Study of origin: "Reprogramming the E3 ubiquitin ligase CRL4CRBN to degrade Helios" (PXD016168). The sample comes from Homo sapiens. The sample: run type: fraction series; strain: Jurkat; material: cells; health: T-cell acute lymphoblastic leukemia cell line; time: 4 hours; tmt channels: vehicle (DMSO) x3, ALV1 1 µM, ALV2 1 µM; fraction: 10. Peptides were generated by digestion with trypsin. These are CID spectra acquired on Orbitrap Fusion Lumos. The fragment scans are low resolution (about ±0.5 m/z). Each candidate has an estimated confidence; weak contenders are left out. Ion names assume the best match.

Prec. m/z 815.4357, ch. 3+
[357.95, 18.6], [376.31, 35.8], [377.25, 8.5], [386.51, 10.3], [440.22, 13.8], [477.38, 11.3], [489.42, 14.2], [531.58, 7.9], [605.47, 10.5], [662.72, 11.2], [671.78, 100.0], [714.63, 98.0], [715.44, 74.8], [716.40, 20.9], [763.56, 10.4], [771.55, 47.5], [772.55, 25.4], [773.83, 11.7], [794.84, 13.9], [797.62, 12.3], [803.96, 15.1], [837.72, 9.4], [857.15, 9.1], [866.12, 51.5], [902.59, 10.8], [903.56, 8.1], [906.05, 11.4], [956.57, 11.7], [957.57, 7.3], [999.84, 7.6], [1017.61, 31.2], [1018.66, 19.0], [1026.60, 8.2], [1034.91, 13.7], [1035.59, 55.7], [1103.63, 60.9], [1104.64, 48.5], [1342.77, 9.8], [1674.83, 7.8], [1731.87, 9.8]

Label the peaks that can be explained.
y10 2+ at 671.78; y4 or b11 2+ at 714.63; b8 at 1103.63; b14 2+ at 866.12; b8 iso1 at 1104.64; y5 at 771.55; y1 at 376.31; y7 at 1017.61; y5 iso1 at 772.55; y7 iso1 at 1018.66; y4 2+ at 357.95; y2 at 489.42; b7 at 956.57; y12 2+ at 773.83; y6 at 902.59; y5 2+ at 386.51; b13 2+ at 837.72; b14-H2O 2+ or y14-NH3 2+ at 857.15; y1 iso1 at 377.25; b7 iso1 at 957.57

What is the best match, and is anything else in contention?
[+229.1629]-EDQLPSGFPNIDMGPQLK[+229.1629]
How sure: almost certain

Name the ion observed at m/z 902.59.
That's y6 at m/z 902.59, in other words the last 6 residues (MGPQLK), charge 1+.